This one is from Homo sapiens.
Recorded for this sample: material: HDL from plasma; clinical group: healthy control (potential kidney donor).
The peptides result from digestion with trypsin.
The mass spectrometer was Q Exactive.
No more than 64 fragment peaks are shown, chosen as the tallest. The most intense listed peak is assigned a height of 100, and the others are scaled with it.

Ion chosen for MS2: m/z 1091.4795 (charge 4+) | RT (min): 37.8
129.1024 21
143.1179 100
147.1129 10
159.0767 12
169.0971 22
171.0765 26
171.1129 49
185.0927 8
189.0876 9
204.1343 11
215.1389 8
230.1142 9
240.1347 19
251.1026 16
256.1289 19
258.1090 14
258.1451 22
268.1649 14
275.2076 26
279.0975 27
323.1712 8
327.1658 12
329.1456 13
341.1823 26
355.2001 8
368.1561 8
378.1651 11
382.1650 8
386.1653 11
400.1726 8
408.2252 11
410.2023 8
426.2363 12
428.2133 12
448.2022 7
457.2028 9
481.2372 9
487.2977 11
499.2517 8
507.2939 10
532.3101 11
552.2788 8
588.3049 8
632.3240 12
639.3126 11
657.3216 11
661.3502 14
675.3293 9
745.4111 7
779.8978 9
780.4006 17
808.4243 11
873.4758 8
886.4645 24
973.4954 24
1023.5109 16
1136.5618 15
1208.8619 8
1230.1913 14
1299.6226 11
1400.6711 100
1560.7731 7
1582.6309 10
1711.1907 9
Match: GISTSAASPAVGTVGM[Oxidation]DM[Oxidation]DEDDDFSKWNFYYSPQSSPDKK 90%
Modified residues: oxidation on M16 and oxidation on M18
Theoretical neutral mass: 4361.8893 Da
Intensity explained: 59%
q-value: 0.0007
From protein: Apolipoprotein B-100 (APOB, P04114)
Observed mass: 4361.889 Da
Fragment assignments:
129.1024  y1-H2O
143.1179  a2
147.1129  y1
159.0767  int(SA)
169.0971  int(PA)
171.0765  int(ST-H2O)
171.1129  b2
185.0927  int(SP)
189.0876  int(ST)
230.1142  int(SAA)
240.1347  b3-H2O
251.1026  int(YS)
256.1289  int(ASP)
258.1451  b3
268.1649  int(PAV)
275.2076  y2
327.1658  int(AASP)
341.1823  b4-H2O
355.2001  int(SPAV)
426.2363  int(PAVGT)
428.2133  b5-H2O
499.2517  b6-H2O
588.3049  b7
657.3216  b8-H2O
661.3502  y6
675.3293  b8
886.4645  y8
973.4954  y9
1136.5618  y10
1230.1913  y32+++
1299.6226  y11
1582.6309  y26++
1711.1907  y29++